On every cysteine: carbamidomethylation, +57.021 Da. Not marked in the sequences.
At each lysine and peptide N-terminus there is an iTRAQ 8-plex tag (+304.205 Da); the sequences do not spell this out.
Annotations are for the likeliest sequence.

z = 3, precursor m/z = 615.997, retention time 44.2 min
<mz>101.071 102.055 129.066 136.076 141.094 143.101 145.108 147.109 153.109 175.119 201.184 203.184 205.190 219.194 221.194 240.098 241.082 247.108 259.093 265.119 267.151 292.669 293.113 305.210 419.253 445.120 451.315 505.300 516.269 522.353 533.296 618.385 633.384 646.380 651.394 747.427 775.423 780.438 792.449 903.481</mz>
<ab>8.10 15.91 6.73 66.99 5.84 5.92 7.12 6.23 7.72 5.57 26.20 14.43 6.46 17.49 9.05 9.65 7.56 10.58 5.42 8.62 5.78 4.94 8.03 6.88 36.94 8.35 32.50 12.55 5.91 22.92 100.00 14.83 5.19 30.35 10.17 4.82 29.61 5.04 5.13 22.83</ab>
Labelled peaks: y1 +K 451.32 | y2 +A 522.35 | y3 +E 651.39 | y4 +E 780.44 | b1 +N 419.25 | b2 +N 533.30 | b3 +I 646.38 | b4 +E 775.42 | b5 +Q 903.48 | y3-18 633.38 | b2-17 516.27 | a2 505.30 | a3 618.39 | a4 747.43 | EE-18 internal 241.08 | EE internal 259.09 | YE-28 internal 265.12 | YE internal 293.11 | imm(Q) 101.07 | imm(E) 102.06 | imm(Y) 136.08 | whole tag 305.21
Match: NNIEQYEEAK - high, 99%
PTMs: only the fixed ones
Calculated monoisotopic mass: 1844.9730 Da
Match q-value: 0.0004

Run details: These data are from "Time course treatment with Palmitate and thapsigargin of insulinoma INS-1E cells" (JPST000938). Sample species: Rattus rattus. Recorded for this sample: material: INS-1E insulinoma cells; strain: INS-1E. enzyme=trypsin. These are HCD spectra acquired on LTQ Orbitrap Velos.